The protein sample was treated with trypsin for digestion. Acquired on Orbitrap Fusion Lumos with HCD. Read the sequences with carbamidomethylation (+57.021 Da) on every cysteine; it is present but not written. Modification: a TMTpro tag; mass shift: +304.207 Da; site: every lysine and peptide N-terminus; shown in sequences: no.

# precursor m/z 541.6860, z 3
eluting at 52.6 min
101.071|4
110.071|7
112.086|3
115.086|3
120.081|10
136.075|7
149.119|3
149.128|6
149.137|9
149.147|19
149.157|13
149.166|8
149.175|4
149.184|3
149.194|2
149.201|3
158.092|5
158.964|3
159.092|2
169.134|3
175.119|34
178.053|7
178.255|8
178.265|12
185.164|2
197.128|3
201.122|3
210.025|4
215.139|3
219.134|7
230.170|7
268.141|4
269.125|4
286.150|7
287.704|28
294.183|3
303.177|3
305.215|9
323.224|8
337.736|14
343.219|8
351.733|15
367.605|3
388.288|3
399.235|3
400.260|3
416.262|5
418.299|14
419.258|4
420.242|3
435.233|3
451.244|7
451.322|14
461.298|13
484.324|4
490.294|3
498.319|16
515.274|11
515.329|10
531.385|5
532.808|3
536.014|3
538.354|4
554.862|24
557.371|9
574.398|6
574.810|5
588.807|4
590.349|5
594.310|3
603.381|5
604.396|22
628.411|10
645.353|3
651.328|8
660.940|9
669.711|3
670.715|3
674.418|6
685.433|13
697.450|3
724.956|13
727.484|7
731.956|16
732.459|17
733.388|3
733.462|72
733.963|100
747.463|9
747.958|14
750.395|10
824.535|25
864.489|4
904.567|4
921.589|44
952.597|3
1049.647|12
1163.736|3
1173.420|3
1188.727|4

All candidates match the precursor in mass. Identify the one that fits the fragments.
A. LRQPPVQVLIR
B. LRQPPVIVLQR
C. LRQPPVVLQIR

LRQPPVIVLQR, listed as B.

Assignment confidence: very high
Fragment ions:
101.071 → imm Q
112.086 → imm R-NH3
158.092 → y1-NH3
175.119 → y1
286.150 → y2-NH3
287.704 → b2²⁺
294.183 → internal-PPV
303.177 → y2
305.215 → intact tag
343.219 → b3-NH3²⁺
351.733 → b3²⁺
399.235 → y3-NH3
400.260 → b4²⁺
416.262 → y3
418.299 → b1
461.298 → y8²⁺
498.319 → b6²⁺
515.329 → y4
536.014 → prec-NH3³⁺
554.862 → b7²⁺
557.371 → b2-NH3
574.398 → b2
603.381 → y10²⁺
604.396 → b8²⁺
628.411 → y5
660.940 → b9²⁺
685.433 → b3-NH3
727.484 → y6
824.535 → y7
904.567 → y8-NH3
921.589 → y8
1049.647 → y9
1188.727 → y10-NH3